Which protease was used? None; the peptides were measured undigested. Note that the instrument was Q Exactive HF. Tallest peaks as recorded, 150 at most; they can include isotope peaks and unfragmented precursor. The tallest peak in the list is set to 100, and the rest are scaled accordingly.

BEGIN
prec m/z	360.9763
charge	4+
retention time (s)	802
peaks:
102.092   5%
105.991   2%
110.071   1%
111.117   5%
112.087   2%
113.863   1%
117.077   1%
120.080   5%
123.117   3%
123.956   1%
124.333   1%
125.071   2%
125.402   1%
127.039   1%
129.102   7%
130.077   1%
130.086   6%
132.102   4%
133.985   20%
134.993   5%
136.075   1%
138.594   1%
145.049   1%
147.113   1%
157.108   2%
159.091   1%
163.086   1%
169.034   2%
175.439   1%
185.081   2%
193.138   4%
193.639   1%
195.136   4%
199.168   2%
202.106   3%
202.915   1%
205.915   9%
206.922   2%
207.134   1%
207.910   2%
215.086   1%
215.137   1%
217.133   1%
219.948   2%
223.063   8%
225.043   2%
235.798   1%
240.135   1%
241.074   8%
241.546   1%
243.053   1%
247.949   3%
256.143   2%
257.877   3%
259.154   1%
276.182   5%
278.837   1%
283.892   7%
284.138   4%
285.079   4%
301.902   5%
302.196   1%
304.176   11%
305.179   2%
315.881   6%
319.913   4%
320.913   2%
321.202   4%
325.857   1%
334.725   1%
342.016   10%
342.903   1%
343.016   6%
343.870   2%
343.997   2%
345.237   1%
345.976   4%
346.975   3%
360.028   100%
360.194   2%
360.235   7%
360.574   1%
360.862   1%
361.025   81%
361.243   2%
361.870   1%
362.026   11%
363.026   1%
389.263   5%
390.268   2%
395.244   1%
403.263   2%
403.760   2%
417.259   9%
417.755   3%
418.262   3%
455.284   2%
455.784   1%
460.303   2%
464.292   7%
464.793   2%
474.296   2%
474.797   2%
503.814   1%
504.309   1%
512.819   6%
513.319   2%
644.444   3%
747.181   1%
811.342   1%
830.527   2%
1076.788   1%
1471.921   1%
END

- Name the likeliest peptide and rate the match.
  RFIPPWLKKQK
Est. probability: 99%

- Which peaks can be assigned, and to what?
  [(147.11, "y1+"), (403.26, "y3+"), (644.44, "y5+"), (830.53, "y6+"), (464.29, "y7++"), (512.82, "y8++"), (304.18, "b2+"), (417.26, "b3+"), (129.10, "y1-H2O+"), (130.09, "y1-NH3+"), (504.31, "y8-NH3++"), (276.18, "a2+"), (389.26, "a3+"), (112.09, "imm. R-NH3"), (120.08, "imm. F"), (159.09, "imm. W"), (305.18, "b2+ M+1"), (390.27, "a3+ M+1"), (418.26, "b3+ M+1"), (464.79, "y7++ M+1"), (513.32, "y8++ M+1")]